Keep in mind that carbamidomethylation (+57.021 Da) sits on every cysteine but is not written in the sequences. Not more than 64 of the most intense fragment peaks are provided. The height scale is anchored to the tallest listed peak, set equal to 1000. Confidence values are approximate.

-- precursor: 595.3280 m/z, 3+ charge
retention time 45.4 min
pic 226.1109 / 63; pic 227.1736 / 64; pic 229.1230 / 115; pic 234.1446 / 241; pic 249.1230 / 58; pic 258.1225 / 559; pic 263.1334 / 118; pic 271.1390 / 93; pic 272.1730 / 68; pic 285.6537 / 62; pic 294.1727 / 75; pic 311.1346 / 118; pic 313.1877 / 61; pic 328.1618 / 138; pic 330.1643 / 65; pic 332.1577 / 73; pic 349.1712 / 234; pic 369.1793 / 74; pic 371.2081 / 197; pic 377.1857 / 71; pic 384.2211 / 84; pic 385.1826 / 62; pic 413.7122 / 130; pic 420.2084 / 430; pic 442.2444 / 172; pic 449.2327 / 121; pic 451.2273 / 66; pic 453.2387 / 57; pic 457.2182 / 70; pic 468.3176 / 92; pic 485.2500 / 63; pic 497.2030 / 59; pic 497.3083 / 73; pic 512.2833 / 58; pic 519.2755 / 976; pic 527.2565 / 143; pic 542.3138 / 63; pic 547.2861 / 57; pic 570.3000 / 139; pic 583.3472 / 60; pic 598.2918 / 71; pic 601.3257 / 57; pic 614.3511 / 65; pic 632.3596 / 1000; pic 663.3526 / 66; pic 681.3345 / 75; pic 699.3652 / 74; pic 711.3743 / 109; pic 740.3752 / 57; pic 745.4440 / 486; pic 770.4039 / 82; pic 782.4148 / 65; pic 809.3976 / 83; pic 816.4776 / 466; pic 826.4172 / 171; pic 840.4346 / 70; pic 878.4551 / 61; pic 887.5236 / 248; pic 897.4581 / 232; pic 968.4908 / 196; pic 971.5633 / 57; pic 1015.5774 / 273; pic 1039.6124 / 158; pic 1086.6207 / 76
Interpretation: AWIAQQAGAAAILVADSK
ID confidence: secure
Chemical formula: C80H130N22O24
Monoisotopic mass: 1782.9628 Da
Intensity explained: 69%
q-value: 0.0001
Assigned peaks: 632.3596 (y6) | 519.2755 (y5) | 258.1225 (b2) | 745.4440 (y7) | 816.4776 (y8) | 420.2084 (y4) | 1015.5774 (y11) | 887.5236 (y9) | 234.1446 (y2) | 349.1712 (y3) | 897.4581 (b9) | 371.2081 (b3) | 968.4908 (b10) | 442.2444 (b4) | 826.4172 (b8) | 570.3000 (b5) | 328.1618 (AQQ internal) | 271.1390 (AGAA internal) | 809.3976 (b8-NH3) | 1086.6207 (y12) | 681.3345 (b6-NH3) | 663.3526 (y14-NH3++) | 614.3511 (y6-H2O) | 227.1736 (IL internal) | 385.1826 (QQAG internal) | 313.1877 (IAQ internal)

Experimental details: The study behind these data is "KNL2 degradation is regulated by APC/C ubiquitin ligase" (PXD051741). Material from Arabidopsis thaliana was analysed. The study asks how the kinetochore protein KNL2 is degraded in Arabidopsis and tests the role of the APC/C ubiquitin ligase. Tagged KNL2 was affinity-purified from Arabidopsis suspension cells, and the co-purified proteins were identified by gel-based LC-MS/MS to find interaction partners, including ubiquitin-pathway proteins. Sample details: extract: IgG bead affinity purification, in-gel tryptic digest. Protein digestion was performed with trypsin. Mass spectrometer: maXis.